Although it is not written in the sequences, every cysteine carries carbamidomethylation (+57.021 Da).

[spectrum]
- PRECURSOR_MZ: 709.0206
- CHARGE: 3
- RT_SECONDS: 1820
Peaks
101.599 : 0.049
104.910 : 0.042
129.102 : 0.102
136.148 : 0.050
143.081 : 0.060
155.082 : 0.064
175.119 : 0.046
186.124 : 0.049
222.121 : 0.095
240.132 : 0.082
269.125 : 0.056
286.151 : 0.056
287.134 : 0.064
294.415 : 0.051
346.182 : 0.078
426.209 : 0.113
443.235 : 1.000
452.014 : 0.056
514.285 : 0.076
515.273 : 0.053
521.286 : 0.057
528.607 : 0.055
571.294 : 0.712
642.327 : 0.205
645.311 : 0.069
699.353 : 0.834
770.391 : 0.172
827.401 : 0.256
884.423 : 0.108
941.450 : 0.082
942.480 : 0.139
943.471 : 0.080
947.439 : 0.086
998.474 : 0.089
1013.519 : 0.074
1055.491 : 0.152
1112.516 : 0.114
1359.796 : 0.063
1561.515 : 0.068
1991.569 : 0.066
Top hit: GKGTVAAAASGAAGGGGGGAGAGAPGGGR, probability 99%
Chemical formula: C84H141N33O32 | Calculated mass: 2124.0420 Da | Precursor mass error: -1.0 ppm | Explained intensity: 78% | Bonds covered: 14 of 28 | Taxon: Mus musculus
Interpreted peaks:
143.081 int AA
155.082 int PG
175.119 y1
186.124 b2
222.121 y5^2
269.125 int PGGG
286.151 y7^2
287.134 int AASG
346.182 y4
426.209 y5-NH3
443.235 y5
571.294 y7
642.327 y8
699.353 y9
770.391 y10
827.401 y11
884.423 y12
941.450 y13
998.474 y14
1013.519 b13
1055.491 y15
1112.516 y16

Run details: The sample under study is from Mus musculus. Experimental condition: strain: E14 mouse embryonic stem cells; material: cell lysate; genotype: stable expression of human PADI4; extract: cyclic peptide pull-down. Protein digestion was performed with trypsin. The peptide ions were fragmented by HCD; the mass spectrometer was Q Exactive.